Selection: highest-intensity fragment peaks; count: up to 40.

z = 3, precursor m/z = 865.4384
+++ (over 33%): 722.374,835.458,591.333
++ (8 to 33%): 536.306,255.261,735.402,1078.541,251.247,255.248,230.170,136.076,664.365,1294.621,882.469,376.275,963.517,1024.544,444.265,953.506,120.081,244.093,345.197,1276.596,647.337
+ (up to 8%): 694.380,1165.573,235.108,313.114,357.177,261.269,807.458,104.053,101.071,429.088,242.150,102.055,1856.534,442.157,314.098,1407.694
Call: [TMT6plex]-DVFMLQDSELYAAFAQC[Carbamidomethyl]K[TMT6plex] - confident, 99%
Calculated monoisotopic mass: 2593.2962 Da | Intensity explained: 85% | Backbone bonds with an ion: 17 of 17 | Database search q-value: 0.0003 | From protein: Dihydropyrimidinase (A0A3Q2CQB2) | Protein positions: 162-179 | Order taken from the database: none
Peak identities:
722.374 → b4
835.458 → b5
591.333 → b3
536.306 → y2
735.402 → y4
1078.541 → b7
230.170 → intact tag
136.076 → Y immonium
664.365 → y3
1294.621 → b9
882.469 → y5
376.275 → y1
963.517 → b6
1024.544 → y7
444.265 → b2
953.506 → y6
120.081 → F immonium
244.093 → QD internal
345.197 → b1
1276.596 → b9-H2O
647.337 → y3-NH3
694.380 → a4
1165.573 → b8
235.108 → YA internal
357.177 → LQD internal
807.458 → a5
104.053 → M immonium
101.071 → Q immonium
242.150 → LQ internal
102.055 → E immonium
1407.694 → b10

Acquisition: The sample was prepared from Cyprinodon variegatus. Conditions of this sample: run type: fraction series; material: liver; sex: male; TMT mix: 5 ethinyl estradiol 100 ng/L pools and 5 solvent control (DMSO) pools; time: 7 days exposure. Proteins were digested with trypsin. Data were collected on LTQ Orbitrap Elite.